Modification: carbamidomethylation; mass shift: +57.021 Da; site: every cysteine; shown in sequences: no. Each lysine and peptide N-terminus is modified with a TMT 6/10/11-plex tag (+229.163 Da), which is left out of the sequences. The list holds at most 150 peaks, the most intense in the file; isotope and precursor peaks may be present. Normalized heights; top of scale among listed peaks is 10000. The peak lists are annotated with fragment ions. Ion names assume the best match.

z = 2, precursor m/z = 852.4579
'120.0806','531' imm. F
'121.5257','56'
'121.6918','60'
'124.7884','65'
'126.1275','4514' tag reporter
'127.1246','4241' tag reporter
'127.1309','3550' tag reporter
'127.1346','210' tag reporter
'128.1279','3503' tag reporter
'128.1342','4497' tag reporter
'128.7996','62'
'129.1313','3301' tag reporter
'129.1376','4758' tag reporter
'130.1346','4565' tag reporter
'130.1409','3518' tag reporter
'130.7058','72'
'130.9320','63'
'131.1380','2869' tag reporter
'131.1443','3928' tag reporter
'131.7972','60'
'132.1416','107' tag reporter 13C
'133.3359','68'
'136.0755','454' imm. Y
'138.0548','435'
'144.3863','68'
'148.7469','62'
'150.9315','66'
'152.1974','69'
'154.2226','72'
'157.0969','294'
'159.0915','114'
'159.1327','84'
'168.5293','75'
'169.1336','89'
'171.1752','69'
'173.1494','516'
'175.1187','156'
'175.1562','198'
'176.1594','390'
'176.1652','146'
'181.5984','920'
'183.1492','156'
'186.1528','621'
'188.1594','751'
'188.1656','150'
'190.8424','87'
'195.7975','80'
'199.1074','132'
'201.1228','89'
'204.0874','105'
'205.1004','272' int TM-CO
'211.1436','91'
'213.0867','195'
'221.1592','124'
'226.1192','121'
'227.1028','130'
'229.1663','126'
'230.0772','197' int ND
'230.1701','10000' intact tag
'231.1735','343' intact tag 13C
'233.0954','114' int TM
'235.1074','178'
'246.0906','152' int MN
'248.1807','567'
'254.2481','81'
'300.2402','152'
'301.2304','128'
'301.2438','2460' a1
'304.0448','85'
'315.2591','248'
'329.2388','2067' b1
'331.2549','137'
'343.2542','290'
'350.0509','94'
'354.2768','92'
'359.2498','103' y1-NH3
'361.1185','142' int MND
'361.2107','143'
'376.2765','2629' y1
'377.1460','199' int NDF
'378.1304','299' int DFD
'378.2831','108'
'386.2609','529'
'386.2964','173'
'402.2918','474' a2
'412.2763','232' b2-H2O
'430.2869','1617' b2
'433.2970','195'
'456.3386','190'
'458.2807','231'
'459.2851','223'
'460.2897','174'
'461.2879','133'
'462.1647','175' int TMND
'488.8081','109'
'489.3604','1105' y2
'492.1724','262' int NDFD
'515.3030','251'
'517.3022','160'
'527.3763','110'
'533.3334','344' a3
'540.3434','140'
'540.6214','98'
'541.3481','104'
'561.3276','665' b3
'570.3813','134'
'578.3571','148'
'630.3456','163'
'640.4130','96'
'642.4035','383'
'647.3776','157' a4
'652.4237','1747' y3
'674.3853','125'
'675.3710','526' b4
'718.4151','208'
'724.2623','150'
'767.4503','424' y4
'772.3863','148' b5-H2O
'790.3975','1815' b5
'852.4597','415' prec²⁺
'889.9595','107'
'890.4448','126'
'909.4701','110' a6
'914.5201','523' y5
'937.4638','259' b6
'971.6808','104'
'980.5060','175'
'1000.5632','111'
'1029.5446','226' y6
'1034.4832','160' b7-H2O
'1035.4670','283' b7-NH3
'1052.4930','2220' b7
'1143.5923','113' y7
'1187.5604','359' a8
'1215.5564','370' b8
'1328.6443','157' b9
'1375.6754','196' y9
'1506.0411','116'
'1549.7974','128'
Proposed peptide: VTMNDFDYLK (99%)
Mods: only the fixed ones
Elemental formula: C72[13C]8H124N14[15N]2O22S
Monoisotopic mass: 1702.9006 Da
Share of listed intensity explained: 84%
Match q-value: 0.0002
Protein: RAC-beta serine/threonine-protein kinase (Akt2, P47197)
Residues: 147-156
Species: Rattus norvegicus
Neutral mass: 1702.901 Da
Residues whose order the peaks leave open: none

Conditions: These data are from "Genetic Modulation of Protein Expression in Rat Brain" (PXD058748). In terms of species, the sample is from Rattus norvegicus. Recorded for this sample: material: whole brain. Digested with trypsin. Spectra from Orbitrap Fusion, fragmentation method HCD.